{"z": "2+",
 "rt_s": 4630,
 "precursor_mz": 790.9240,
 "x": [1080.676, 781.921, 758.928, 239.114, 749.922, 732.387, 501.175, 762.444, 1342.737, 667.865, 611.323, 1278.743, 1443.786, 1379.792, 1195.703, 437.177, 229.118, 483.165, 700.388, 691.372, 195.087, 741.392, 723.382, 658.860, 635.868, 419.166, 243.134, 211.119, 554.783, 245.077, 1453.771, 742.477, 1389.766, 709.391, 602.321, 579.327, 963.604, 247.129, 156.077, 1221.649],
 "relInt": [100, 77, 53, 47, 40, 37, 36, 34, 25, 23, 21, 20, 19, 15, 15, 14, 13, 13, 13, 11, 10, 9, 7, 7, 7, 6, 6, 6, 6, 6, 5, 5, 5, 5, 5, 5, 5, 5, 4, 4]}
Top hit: HTM(+15.99)DPQLRLLLEV
Confidence: 99%
Elemental formula: C69H117N19O21S | Calculated mass: 1579.8392 Da | Error: -3.6 ppm | Explained intensity: 78% | Bond coverage: 9 of 12 | Protein: Fatty acid synthase (FASN, P49327) | Protein's organism: Homo sapiens | Precursor neutral mass: 1579.833 Da
What each peak is: 1080.676 = y9, 781.921 = prec-H2O 2+, 758.928 = prec-CH4SO 2+, 239.114 = b2, 732.387 = b12 2+, 501.175 = b4, 1342.737 = y11, 667.865 = b11 2+, 611.323 = b10 2+, 1278.743 = y11-CH4SO, 1443.786 = y12, 1379.792 = y12-CH4SO, 1195.703 = y10, 437.177 = b4-CH4SO, 229.118 = y2-H2O, 483.165 = b4-H2O, 723.382 = b12-H2O 2+, 658.860 = b11-H2O 2+, 243.134 = internal LE, 211.119 = a2, 554.783 = b9 2+, 742.477 = y6, 602.321 = b10-H2O 2+, 247.129 = y2, 1221.649 = b10

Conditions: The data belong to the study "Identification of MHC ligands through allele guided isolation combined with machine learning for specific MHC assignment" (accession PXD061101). The biological source of the sample is Homo sapiens. Prep note: protease digestion skipped. Spectra from Q Exactive, fragmentation method HCD.